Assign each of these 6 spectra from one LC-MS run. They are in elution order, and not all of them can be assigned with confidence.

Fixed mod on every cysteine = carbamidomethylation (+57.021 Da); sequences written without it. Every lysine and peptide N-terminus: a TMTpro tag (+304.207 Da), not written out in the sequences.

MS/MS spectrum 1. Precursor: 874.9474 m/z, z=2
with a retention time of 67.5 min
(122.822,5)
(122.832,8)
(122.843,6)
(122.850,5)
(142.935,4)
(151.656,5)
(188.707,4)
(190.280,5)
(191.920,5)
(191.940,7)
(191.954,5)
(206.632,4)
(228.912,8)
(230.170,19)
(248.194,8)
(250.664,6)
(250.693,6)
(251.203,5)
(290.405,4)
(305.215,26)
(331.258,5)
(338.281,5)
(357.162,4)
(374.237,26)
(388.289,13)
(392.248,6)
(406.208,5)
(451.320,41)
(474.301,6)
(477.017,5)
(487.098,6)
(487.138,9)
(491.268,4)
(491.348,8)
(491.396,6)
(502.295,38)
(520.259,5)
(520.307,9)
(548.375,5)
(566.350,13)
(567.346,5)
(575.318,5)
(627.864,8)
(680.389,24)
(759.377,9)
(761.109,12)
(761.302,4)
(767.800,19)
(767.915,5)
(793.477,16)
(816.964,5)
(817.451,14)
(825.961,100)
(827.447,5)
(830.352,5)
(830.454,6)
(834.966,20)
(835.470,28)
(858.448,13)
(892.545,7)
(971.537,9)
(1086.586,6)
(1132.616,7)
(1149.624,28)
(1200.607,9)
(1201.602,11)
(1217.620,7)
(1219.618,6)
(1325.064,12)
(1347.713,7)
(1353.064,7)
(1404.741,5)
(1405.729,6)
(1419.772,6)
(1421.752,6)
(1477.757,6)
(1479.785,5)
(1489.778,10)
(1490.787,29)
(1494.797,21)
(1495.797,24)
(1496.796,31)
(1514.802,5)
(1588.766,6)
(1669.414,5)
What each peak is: 451.320 y1, 566.350 y2, 680.389 y3, 793.477 y4, 892.545 y5, 1149.624 y7, 575.318 y7++, 1132.616 y7-NH3, 502.295 b2-H3PO4, 759.377 b4-H3PO4, 858.448 b5-H3PO4, 971.537 b6-H3PO4, 1200.607 b8-H3PO4, 825.961 p-H3PO4++, 357.162 PCV internal, 305.215 tag ion, 1201.602 b8-H3PO4 M+1
Peptide matches:
  S(+79.97)QPCVLNDK: almost certain, 99%
Cleavages seen: 6 of 8

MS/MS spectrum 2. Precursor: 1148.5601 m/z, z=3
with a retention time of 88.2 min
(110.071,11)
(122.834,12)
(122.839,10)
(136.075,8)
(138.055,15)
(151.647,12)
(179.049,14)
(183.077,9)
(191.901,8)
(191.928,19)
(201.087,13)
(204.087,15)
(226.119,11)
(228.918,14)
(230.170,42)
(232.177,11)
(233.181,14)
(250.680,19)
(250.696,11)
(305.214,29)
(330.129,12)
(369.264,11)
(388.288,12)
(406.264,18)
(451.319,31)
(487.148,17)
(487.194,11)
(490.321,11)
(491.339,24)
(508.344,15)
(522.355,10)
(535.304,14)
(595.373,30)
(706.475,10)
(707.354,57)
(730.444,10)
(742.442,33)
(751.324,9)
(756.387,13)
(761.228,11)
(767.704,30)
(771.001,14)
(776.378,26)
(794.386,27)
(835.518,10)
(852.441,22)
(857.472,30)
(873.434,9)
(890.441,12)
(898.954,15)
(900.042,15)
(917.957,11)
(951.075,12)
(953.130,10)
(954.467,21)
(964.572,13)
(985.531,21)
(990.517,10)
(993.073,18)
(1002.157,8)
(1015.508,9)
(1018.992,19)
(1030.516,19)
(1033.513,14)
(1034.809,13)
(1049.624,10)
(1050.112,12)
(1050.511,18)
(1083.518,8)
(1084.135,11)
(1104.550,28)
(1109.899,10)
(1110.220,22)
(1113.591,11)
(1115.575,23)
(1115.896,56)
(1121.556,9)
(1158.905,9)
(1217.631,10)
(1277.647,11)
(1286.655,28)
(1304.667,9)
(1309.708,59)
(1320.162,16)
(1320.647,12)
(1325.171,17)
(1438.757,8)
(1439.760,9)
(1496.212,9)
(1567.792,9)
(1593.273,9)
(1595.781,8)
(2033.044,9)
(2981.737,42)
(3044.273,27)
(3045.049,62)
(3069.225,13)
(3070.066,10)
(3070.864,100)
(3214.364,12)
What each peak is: 451.319 y1, 508.344 y2, 595.373 y3, 742.442 y4, 857.472 y5, 985.531 y6, 1113.591 y7, 1309.708 y9, 1438.757 y10, 852.441 y12++, 917.957 y13++, 1030.516 y15++, 406.264 b1, 535.304 b2, 707.354 b4, 794.386 b5, 1033.513 b8, 1104.550 b9, 1217.631 b10, 1121.556 y17-H3PO4++, 1320.162 y22-H3PO4++, 776.378 b5-H2O, 873.434 b6-H2O, 1015.508 b8-H2O, 1286.655 b11-H3PO4, 890.441 b15-H3PO4++, 954.467 b16-H3PO4++, 1018.992 b17-H3PO4++, 1115.896 p-H3PO4+++, 751.324 PQMHQE internal, 110.071 imm(H), 305.214 tag ion, 1439.760 y10 M+1
Peptide matches:
  TEGDSPAAALS(+79.97)PQMHQEPVQQDFSGK: almost certain, 99%
Cleavages seen: 19 of 25

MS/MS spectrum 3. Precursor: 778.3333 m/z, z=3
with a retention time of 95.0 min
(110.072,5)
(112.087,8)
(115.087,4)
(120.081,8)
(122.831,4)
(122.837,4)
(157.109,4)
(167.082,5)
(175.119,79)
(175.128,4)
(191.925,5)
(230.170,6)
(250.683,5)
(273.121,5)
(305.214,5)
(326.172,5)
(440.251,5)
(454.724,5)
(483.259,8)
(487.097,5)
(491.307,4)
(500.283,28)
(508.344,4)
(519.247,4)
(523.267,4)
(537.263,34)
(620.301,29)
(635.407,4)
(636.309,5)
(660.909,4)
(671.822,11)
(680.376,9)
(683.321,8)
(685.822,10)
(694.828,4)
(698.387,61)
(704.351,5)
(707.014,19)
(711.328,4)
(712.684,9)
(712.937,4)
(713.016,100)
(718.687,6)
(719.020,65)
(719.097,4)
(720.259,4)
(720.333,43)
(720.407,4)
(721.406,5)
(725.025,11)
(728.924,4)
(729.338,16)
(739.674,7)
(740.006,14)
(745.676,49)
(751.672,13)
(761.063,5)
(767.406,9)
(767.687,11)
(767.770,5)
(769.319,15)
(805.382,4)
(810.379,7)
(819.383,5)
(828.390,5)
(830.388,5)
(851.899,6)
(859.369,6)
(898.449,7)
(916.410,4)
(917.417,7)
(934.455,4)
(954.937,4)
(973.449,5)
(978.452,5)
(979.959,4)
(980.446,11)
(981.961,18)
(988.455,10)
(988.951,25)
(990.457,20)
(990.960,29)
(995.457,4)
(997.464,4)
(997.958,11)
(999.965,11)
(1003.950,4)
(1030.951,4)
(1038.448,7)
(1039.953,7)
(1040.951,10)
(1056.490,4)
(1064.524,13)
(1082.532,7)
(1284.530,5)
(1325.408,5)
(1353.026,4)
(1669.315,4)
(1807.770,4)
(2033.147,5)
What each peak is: 175.119 y1, 500.283 y4, 698.387 y6, 683.321 b3, 830.388 b4, 917.417 b5, 537.263 b6++, 157.109 y1-H2O, 273.121 y2-NH3, 483.259 y4-NH3, 680.376 y6-H2O, 767.406 y7-H3PO4, 898.449 y8-H3PO4, 1056.490 b6-NH3, 620.301 b8-H3PO4++, 685.822 b9-H3PO4++, 769.319 b10-H3PO4++, 973.449 b14-H3PO4++, 1030.951 b15-H3PO4++, 745.676 p-H3PO4+++, 326.172 PLD internal, 112.087 imm(R-NH3), 120.081 imm(F), 305.214 tag ion
Peptide matches:
  MSCFSRPS(+79.97)MS(+79.97)PTPLDR: almost certain, 98%
Cleavages seen: 7 of 15

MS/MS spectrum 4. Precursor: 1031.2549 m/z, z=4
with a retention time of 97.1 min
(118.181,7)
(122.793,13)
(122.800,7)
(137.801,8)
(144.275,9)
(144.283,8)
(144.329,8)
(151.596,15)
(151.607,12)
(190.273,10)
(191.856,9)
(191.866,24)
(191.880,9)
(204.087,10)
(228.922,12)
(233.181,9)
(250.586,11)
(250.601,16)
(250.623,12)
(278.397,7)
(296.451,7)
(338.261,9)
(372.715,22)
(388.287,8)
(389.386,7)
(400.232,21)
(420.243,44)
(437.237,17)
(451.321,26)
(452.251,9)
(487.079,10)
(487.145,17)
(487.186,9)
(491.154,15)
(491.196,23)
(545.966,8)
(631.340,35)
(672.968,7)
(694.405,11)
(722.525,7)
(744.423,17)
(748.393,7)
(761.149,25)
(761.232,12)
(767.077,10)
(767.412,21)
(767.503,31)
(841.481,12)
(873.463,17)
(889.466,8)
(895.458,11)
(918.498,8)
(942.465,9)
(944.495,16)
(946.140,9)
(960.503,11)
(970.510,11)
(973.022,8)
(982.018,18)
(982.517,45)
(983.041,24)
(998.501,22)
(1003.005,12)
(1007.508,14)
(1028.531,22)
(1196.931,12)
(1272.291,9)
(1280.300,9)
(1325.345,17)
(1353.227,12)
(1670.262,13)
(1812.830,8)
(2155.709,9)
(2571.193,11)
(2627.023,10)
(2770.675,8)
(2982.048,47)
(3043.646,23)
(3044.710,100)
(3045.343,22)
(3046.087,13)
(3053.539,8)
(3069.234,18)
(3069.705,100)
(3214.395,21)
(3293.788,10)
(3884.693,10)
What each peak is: 451.321 y1, 694.405 y3, 841.481 y4, 970.510 y5, 1028.531 y11++, 420.243 b1, 631.340 b3, 744.423 b4, 873.463 b5, 944.495 b6
Peptide matches:
  DPNIEALNGNS(+79.97)SDIEIHEKEEEEFNEK: about even, 45%
  DPNIEALNGNSS(+79.97)DIEIHEKEEEEFNEK: about even, 40%
The doubt is over which residue is modified.

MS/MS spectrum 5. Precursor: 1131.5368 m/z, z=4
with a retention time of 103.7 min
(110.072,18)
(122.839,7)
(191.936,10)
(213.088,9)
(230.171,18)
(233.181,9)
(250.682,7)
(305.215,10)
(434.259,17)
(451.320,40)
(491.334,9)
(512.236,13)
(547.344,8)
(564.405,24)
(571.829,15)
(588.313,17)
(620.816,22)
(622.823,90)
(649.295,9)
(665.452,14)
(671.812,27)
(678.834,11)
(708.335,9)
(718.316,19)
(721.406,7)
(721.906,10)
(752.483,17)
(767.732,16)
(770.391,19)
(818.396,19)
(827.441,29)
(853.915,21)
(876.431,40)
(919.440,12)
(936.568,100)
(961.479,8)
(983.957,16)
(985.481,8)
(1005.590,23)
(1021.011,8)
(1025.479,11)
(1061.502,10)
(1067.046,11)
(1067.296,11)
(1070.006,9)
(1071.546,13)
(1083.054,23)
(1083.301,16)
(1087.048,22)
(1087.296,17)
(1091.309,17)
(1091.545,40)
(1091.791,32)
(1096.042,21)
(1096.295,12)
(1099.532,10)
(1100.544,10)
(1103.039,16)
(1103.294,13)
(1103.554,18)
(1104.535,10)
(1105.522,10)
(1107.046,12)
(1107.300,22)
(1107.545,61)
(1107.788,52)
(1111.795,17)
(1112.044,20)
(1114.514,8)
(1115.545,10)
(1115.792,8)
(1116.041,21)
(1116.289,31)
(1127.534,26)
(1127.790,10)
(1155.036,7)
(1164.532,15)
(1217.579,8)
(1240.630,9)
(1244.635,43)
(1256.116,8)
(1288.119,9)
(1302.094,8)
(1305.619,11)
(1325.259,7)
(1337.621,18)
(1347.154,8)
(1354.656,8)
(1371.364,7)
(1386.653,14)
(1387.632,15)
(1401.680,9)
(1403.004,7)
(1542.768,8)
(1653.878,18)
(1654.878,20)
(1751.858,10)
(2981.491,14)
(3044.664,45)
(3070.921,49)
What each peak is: 451.320 y1, 564.405 y2, 665.452 y3, 752.483 y4, 936.568 y6, 1103.554 y7, 1240.630 y8, 620.816 y8++, 770.391 y11++, 1751.858 y13, 876.431 y13++, 961.479 y15++, 434.259 b1, 547.344 b2, 588.313 b8++, 671.812 b9++, 818.396 b12++, 853.915 b13++, 919.440 b14++, 983.957 b15++, 1070.006 b17++, 1386.653 b24++, 1005.590 y7-H3PO4, 571.829 y8-H3PO4++, 721.406 y11-H3PO4++, 1653.878 y13-H3PO4, 827.441 y13-H3PO4++, 1244.635 b9-H3PO4, 622.823 b9-H3PO4++, 985.481 b16-H3PO4++, 1025.479 b16-H2O++, 1021.011 b17-H3PO4++, 1061.502 b17-NH3++, 1155.036 b19-H2O++, 1288.119 b23-H3PO4++, 1107.046 p-H3PO4++++, 213.088 PD internal, 512.236 PDALD internal, 649.295 PDALDH internal, 110.072 imm(H), 305.215 tag ion, 721.906 y11-H3PO4++ M+1, 1107.300 p-H3PO4++++ M+1, 1107.545 p-H3PO4++++ M+2, 1107.788 p-H3PO4++++ M+3, 1654.878 y13-H3PO4 M+1
Peptide matches:
  ELCSGPARS(+79.97)PPVAMETASTGM(+15.99)AAVPDALDHS(+79.97)PSSTLK: highly likely, 85%
  ELCS(+79.97)GPARSPPVAMETASTGM(+15.99)AAVPDALDHS(+79.97)PSSTLK: less likely, 15%
The doubt is over which residue is modified.
Cleavages seen: 19 of 36

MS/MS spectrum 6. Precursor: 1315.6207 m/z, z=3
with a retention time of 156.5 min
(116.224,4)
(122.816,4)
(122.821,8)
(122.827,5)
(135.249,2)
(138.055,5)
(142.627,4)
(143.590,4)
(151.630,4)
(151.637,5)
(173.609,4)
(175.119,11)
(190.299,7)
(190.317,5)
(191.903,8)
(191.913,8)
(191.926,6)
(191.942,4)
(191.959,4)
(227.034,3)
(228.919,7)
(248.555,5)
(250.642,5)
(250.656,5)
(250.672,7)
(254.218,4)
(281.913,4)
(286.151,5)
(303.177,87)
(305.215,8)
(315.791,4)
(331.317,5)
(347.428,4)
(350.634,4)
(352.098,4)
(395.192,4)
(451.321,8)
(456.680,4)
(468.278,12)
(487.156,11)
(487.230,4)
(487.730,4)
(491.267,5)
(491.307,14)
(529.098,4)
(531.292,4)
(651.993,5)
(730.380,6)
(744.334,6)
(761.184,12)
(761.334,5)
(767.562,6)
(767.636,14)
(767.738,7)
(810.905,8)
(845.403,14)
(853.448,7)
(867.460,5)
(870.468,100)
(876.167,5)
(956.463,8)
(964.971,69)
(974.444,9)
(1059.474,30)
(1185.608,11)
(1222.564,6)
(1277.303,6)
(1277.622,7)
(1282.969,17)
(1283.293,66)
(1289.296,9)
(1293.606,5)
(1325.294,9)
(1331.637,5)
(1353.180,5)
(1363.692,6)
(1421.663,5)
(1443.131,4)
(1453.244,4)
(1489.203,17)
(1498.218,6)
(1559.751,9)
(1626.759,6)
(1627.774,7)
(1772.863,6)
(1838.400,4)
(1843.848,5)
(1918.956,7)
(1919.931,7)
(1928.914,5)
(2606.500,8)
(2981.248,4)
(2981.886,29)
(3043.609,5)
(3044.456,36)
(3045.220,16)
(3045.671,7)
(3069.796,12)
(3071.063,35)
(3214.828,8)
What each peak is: 175.119 y1, 303.177 y2, 531.292 y4, 870.468 y7, 1185.608 y10, 1928.914 y16, 964.971 y16++, 468.278 b1, 730.380 b3, 845.403 b4, 974.444 b5, 1222.564 b7, 1293.606 b8, 1421.663 b9, 286.151 y2-NH3, 853.448 y7-NH3, 956.463 y16-NH3++, 1363.692 y24-H3PO4++, 1918.956 b14-H3PO4, 1331.637 b20-H3PO4++, 1489.203 b23-H3PO4++, 1772.863 b28-H3PO4++, 1282.969 p-H3PO4+++, 744.334 PPDRYD internal, 305.215 tag ion, 1283.293 p-H3PO4+++ M+1
Peptide matches:
  YFDDEFTAQSITIT(+79.97)PPDRYDSLDPLELDQR: about even, 60%
  YFDDEFTAQS(+79.97)ITITPPDRYDSLDPLELDQR: less likely, 20%
  YFDDEFTAQSIT(+79.97)ITPPDRYDSLDPLELDQR: less likely, 10%
The doubt is over which residue is modified.

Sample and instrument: The material is from Mus musculus. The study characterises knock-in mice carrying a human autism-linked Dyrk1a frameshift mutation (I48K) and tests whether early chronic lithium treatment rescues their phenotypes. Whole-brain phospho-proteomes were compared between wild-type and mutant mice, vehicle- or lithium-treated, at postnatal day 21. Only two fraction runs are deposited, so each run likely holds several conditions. Recorded for this sample: material: whole brain; time: postnatal day 21; extract: phosphopeptide immunoaffinity enrichment. Peptides were produced with trypsin as the protease. Instrument: Orbitrap Fusion, HCD.